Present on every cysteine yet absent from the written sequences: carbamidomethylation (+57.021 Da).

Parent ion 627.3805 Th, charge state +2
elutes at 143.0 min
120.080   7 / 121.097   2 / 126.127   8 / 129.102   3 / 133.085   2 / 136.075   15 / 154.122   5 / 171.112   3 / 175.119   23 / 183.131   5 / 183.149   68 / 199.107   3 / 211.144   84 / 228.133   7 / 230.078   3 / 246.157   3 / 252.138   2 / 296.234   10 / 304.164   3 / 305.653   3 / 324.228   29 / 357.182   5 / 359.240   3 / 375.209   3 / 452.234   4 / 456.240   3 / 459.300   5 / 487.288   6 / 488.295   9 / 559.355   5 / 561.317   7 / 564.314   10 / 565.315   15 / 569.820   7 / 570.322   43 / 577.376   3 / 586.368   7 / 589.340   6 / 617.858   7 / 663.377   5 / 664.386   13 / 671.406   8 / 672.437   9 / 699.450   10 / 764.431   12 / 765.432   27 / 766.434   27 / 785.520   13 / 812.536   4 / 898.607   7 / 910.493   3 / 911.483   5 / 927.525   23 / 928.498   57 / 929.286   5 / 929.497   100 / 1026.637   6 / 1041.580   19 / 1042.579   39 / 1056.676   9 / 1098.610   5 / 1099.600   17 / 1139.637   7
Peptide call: GGLVDLLQVLAR
Assignment confidence: fairly high, 90%
Modified residues: none; Formula: C56H100N16O16; Monoisotopic mass: 1252.7503 Da; Mass error: -3.1 ppm; Explained intensity: 7%; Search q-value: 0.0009; From protein: AP-5 complex subunit beta-1 (AP5B1, Q2VPB7); Residues: 590-601; Taxon: Homo sapiens; Measured neutral mass: 1252.746 Da; Order not fixed by the main ion series: G1-L3, V4-D5, Q8-V9
Peaks accounted for:
120.080   7 = n/a / 121.097   2 = n/a / 126.127   8 = n/a / 129.102   3 = n/a / 133.085   2 = n/a / 136.075   15 = n/a / 154.122   5 = n/a / 171.112   3 = n/a / 175.119   23 = y_1 / 183.131   5 = n/a / 183.149   68 = n/a / 199.107   3 = n/a / 211.144   84 = n/a / 228.133   7 = b_3 / 230.078   3 = n/a / 246.157   3 = y_2 / 252.138   2 = n/a / 296.234   10 = n/a / 304.164   3 = n/a / 305.653   3 = n/a / 324.228   29 = n/a / 357.182   5 = n/a / 359.240   3 = y_3 / 375.209   3 = n/a / 452.234   4 = n/a / 456.240   3 = n/a / 459.300   5 = n/a / 487.288   6 = n/a / 488.295   9 = n/a / 559.355   5 = n/a / 561.317   7 = n/a / 564.314   10 = n/a / 565.315   15 = n/a / 569.820   7 = n/a / 570.322   43 = n/a / 577.376   3 = n/a / 586.368   7 = y_5 / 589.340   6 = n/a / 617.858   7 = n/a / 663.377   5 = n/a / 664.386   13 = n/a / 671.406   8 = n/a / 672.437   9 = n/a / 699.450   10 = y_6 / 764.431   12 = n/a / 765.432   27 = n/a / 766.434   27 = n/a / 785.520   13 = n/a / 812.536   4 = y_7 / 898.607   7 = n/a / 910.493   3 = n/a / 911.483   5 = n/a / 927.525   23 = n/a / 928.498   57 = n/a / 929.286   5 = n/a / 929.497   100 = n/a / 1026.637   6 = y_9 / 1041.580   19 = n/a / 1042.579   39 = n/a / 1056.676   9 = n/a / 1098.610   5 = n/a / 1099.600   17 = n/a / 1139.637   7 = n/a

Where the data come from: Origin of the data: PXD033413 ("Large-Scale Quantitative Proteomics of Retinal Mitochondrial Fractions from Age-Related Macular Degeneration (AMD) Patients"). The sample under study is from Homo sapiens. Conditions of this sample: material: retinal pigment epithelium, organelle-enriched fraction; clinical group: no AMD (Minnesota Grading System stage 1). Proteins were digested with trypsin. Note that the instrument was Orbitrap Fusion Lumos.